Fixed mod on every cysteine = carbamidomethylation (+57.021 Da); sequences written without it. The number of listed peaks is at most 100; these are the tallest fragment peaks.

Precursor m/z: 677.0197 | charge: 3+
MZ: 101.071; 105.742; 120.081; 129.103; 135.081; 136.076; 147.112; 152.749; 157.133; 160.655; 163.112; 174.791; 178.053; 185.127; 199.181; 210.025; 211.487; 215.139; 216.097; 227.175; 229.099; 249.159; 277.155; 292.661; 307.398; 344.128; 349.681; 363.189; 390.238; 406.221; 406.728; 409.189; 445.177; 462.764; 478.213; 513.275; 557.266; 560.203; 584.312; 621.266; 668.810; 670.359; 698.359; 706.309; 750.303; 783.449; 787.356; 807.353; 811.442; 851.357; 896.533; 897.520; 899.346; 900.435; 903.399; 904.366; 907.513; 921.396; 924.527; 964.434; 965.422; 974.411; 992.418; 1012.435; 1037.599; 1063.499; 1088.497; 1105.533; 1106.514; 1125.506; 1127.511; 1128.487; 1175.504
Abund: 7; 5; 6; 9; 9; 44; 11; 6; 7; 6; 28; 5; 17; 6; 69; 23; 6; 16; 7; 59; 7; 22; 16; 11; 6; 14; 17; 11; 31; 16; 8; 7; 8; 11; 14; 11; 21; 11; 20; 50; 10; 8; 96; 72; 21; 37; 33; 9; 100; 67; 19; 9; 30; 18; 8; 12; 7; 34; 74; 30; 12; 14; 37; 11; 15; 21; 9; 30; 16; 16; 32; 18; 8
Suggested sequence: RIENANILIANTPMDTDK (99%)
Modified residues: none
Chemical formula: C85H145N25O30S
Error: +3.1 ppm
Share of listed intensity explained: 49%
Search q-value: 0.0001
Neutral mass: 2028.037 Da
Annotated peaks: 811.44 [b7], 698.36 [b6], 924.53 [b8], 706.31 [y6], 783.45 [a7], 992.42 [y9], 921.40 [y8], 1105.53 [y10], 584.31 [b5], 896.53 [a8], 349.68 [b6^2+], 406.22 [b7^2+], 1037.60 [b9], 344.13 [int. PMD], 974.41 [y9-H2O], 478.21 [y4], 904.37 [y8-NH3], 560.20 [int. PMDTD], 513.28 [b4], 292.66 [b5^2+], 147.11 [y1], 462.76 [b8^2+], 363.19 [y3], 807.35 [y7], 1088.50 [y10-NH3], 129.10 [y1-H2O], 670.36 [a6], 903.40 [y8-H2O], 445.18 [int. TPMD], 216.10 [int. NT], 157.13 [int. IA-CO], 229.10 [int. PM], 907.51 [b8-NH3], 185.13 [int. IA]
Probably mixed in: LIYLTEPDM[Oxidation]SR (2+), giving 227.18 [b2], 390.24 [b3], 621.27 [y5], 750.30 [y6], 851.36 [y7], 964.43 [y8]

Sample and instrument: Cleavage enzyme: trypsin. Spectra were recorded on Q Exactive using HCD fragmentation.